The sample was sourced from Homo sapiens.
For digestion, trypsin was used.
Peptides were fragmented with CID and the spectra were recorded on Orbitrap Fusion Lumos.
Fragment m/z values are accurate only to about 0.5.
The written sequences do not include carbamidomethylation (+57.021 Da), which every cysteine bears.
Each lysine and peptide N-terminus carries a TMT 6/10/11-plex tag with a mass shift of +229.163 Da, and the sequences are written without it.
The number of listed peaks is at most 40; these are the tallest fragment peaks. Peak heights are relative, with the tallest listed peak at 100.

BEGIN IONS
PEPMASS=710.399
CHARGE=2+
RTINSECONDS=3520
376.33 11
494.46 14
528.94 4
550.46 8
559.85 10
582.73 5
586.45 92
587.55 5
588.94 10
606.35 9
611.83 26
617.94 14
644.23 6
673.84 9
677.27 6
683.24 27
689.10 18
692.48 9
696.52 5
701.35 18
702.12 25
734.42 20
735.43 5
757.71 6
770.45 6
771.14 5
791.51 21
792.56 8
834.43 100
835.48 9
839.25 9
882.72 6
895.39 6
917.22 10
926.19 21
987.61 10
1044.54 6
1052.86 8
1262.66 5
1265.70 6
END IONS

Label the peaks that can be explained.
376.33 y1; 586.45 y3; 587.55 y3 isotope; 606.35 b3; 834.43 b5; 835.48 b5 isotope; 1044.54 b7

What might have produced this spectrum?
SCEIDPIK (very likely, 95%)

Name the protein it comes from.
Ras GTPase-activating protein 2 (RASA2, Q15283), residues 435 to 442.

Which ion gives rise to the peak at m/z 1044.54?
Peak m/z 1044.54 -> b7: the first 7 residues (SCEIDPI), charge 1+.

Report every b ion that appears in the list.
b3, b5 and b7.